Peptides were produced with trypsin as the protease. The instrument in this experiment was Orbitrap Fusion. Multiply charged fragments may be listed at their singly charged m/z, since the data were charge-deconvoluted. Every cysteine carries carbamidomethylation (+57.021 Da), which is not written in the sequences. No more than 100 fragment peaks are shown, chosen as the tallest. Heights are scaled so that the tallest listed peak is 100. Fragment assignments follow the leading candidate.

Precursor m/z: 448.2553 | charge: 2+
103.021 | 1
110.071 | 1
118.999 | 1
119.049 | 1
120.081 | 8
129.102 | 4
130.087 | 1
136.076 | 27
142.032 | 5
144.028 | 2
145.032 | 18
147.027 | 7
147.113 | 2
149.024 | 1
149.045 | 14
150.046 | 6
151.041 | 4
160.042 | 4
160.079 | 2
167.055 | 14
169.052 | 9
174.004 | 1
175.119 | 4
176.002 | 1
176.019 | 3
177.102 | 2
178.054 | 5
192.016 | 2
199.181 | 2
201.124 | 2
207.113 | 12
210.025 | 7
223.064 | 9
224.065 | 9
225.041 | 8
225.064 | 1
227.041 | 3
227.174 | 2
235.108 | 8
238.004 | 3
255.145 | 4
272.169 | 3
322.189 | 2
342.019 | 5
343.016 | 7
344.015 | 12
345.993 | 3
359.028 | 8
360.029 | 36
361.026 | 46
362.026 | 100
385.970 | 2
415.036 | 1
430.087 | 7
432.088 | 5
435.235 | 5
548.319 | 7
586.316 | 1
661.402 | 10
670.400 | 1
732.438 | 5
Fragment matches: 136.076 = imm. Y, 175.119 = y1+, 207.113 = a2+, 235.108 = b2+, 255.145 = y2-NH3+, 272.169 = y2+, 435.235 = y3+, 548.319 = y4+, 661.402 = y5+, 732.438 = y6+
Sequence: YALLYPR, probability 0.99
PTMs: none
Molecular formula: C44H66N10O10
Precursor mass error: -0.3 ppm
Matched intensity: 17%
Order taken from the database: none